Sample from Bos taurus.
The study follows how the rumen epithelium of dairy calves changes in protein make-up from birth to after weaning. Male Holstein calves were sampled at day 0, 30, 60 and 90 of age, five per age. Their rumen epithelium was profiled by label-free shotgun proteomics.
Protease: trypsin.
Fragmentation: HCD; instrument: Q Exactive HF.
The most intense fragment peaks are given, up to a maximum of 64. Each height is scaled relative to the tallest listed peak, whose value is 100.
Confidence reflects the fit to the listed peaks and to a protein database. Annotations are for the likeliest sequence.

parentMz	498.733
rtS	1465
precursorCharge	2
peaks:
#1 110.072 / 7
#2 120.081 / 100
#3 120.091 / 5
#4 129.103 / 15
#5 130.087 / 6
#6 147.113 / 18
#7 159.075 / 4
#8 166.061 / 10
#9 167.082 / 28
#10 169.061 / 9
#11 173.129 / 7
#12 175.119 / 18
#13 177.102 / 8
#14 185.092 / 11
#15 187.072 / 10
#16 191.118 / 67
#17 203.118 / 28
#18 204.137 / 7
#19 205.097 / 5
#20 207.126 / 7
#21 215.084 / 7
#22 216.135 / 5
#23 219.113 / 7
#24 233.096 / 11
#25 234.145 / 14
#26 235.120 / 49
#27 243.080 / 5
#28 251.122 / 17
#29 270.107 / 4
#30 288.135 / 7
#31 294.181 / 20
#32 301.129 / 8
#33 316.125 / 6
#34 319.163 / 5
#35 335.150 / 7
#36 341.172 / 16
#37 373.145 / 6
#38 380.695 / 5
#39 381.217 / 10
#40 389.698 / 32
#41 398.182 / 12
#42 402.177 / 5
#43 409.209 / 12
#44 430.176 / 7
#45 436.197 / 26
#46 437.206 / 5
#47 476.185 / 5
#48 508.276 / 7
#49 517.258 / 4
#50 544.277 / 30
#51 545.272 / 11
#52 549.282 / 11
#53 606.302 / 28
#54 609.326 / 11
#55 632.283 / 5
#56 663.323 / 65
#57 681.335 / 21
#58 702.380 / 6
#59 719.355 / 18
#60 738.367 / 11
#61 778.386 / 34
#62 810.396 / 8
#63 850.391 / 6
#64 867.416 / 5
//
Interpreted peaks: 175.119 = y1; 335.150 = y2; 436.197 = y3; 549.282 = y4; 606.302 = y5; 663.323 = y6; 810.396 = y7; 867.416 = y8; 187.072 = b2; 850.391 = y8-NH3; 169.061 = b2-H2O; 430.176 = b5-H2O; 159.075 = a2; 120.081 = imm. F
Sequence: EGFGGLTC[Carbamidomethyl]R
Match confidence: secure
Explained intensity: 32%; Bonds covered: 8 of 8; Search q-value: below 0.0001; Protein match: Laminin subunit beta 3 (LAMB3, F1MMK1); Organism: Bos taurus; Observed mass: 995.451 Da
Likely co-fragmented peptide: EMETVDFK/2 at m/z 499.73, with 147.113 = y1; 294.181 = y2; 409.209 = y3; 508.276 = y4; 609.326 = y5; 738.367 = y6